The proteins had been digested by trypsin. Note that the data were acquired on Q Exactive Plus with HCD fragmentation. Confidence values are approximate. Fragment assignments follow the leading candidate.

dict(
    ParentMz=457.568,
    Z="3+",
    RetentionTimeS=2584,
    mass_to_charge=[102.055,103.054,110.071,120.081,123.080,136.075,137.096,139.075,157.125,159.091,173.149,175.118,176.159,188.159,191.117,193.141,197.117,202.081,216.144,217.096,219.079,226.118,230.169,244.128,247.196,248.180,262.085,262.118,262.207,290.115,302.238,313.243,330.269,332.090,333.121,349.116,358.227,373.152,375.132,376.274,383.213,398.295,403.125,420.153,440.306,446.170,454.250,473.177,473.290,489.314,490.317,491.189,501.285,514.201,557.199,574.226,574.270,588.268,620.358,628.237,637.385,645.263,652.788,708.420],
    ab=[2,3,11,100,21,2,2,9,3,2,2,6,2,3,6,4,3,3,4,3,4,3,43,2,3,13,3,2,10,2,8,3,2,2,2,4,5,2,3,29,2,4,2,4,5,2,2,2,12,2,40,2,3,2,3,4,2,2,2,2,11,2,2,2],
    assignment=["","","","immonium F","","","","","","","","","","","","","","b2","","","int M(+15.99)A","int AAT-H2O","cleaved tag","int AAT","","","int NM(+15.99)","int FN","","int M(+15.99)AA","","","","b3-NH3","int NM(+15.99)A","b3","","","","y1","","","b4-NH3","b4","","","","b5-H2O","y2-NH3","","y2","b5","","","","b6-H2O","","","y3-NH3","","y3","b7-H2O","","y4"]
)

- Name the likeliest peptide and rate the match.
  * SNM(+15.99)AATAAFNK(+229.16) (0.99)